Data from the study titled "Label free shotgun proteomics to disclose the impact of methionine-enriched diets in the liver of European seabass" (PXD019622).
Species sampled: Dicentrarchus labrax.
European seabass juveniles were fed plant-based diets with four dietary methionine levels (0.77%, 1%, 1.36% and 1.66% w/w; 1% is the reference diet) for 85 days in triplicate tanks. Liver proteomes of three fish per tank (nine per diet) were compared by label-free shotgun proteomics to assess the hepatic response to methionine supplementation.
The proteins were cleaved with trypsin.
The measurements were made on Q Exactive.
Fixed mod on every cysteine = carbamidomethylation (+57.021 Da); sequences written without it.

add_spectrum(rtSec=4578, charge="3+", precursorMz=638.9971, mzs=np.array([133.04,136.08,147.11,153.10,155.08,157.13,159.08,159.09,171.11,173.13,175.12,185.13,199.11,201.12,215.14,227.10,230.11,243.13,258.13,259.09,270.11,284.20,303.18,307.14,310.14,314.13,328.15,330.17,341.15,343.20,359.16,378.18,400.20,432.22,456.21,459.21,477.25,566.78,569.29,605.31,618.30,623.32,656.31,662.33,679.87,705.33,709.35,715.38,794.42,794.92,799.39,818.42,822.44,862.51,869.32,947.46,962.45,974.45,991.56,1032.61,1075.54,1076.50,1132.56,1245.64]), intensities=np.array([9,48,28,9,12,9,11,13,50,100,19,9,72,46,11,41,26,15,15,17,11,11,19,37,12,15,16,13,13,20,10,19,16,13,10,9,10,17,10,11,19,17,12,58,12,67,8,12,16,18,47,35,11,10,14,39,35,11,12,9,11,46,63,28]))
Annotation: y1 at 147.11, y2 at 307.14, y3 at 378.18, y4 at 477.25, y5 at 605.31, y6 at 662.33, y7 at 799.39, y7^2 at 400.20, y8 at 962.45, y9 at 1075.54, y10 at 1132.56, y10^2 at 566.78, y11 at 1245.64, y11^2 at 623.32, y12^2 at 679.87, y13^2 at 715.38, y15^2 at 794.42, b2 at 199.11, b3 at 328.15, b3-H2O at 310.14, b9-H2O at 822.44, a2 at 171.11, internal AL-CO at 157.13, internal SA at 159.08, internal AL at 185.13, internal PE at 227.10, internal SAA at 230.11, internal LIG at 284.20, internal PES at 314.13, internal SAAL at 343.20, internal ESAA at 359.16, internal PESAA at 456.21, internal PESAAL at 569.29, imm C(cam) at 133.04, imm Y at 136.08, y15^2 iso1 at 794.92
What it could be: {"TPESAALIGLYHGQVACK": "99%"}
Monoisotopic mass: 1913.9669 Da
Bond coverage: 15 of 17
Order taken from the database: T1-P2, S4-A5